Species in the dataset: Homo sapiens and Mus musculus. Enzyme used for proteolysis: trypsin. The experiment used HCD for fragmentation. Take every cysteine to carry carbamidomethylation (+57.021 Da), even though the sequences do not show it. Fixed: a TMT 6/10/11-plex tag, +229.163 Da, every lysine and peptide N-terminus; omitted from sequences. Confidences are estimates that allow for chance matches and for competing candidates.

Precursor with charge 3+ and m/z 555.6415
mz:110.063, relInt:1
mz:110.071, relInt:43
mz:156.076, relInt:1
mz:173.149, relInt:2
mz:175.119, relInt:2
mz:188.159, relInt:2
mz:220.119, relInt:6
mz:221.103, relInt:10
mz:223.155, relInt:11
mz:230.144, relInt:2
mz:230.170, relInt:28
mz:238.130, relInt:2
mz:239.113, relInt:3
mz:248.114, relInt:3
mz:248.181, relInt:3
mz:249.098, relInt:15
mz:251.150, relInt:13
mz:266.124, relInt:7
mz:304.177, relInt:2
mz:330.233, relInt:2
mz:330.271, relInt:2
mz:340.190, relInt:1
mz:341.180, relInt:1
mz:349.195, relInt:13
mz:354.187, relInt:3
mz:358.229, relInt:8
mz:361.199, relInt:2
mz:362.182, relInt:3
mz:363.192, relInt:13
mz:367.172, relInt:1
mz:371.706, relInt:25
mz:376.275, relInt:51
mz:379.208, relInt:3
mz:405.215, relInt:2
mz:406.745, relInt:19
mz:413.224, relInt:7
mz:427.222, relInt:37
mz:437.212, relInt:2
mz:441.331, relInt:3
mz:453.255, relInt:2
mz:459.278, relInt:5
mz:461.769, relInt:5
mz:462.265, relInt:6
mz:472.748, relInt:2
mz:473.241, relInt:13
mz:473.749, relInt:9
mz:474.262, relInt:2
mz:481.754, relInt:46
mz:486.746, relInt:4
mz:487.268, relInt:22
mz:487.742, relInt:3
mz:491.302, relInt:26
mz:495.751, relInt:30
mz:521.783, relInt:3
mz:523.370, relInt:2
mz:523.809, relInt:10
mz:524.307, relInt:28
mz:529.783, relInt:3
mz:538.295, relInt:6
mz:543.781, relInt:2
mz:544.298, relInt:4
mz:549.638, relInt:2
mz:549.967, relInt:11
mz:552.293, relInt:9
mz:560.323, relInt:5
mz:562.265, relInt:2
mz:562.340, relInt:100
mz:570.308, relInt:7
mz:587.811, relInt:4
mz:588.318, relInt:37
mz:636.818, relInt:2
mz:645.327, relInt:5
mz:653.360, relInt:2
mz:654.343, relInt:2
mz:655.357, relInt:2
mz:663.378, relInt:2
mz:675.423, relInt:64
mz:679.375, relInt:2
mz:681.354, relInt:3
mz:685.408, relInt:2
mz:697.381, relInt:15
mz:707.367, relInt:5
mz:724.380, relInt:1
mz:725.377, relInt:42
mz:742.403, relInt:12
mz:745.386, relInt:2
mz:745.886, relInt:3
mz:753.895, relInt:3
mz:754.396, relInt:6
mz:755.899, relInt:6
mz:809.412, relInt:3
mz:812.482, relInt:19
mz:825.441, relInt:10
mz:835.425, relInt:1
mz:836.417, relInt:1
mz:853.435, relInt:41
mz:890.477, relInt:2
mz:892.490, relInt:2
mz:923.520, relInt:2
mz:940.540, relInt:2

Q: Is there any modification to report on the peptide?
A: No, there is none to report.

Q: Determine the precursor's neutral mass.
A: Mass (neutral) 1663.903 Da, computed as (m/z − 1.00728) × 3.

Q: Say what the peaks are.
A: 376.275: y1, 491.302: y2, 562.340: y3, 675.423: y4, 812.482: y5, 406.745: y5++, 940.540: y6, 654.343: y9++, 358.229: b1, 487.268: b2, 588.318: b3, 725.377: b4, 363.192: b4++, 853.435: b5, 427.222: b5++, 495.751: b6++, 552.293: b7++, 587.811: b8++, 645.327: b9++, 923.520: y6-NH3, 461.769: y6-H2O++, 462.265: y6-NH3++, 570.308: b3-H2O, 707.367: b4-H2O, 354.187: b4-H2O++, 835.425: b5-H2O, 836.417: b5-NH3, 486.746: b6-H2O++, 543.781: b7-NH3++, 636.818: b9-NH3++, 330.233: a1, 459.278: a2, 560.323: a3, 697.381: a4, 825.441: a5, 549.638: parent-H2O+++, 549.967: parent-NH3+++, 221.103: TH-H2O internal, 223.155: HL-CO internal, 238.130: HQ-CO internal, 239.113: TH internal, 251.150: HL internal, 266.124: HQ internal, 367.172: THQ internal, 379.208: QHL internal, 437.212: HLAD internal, 110.071: imm. H, 230.170: intact tag

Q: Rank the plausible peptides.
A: QETHQHLADK - 99%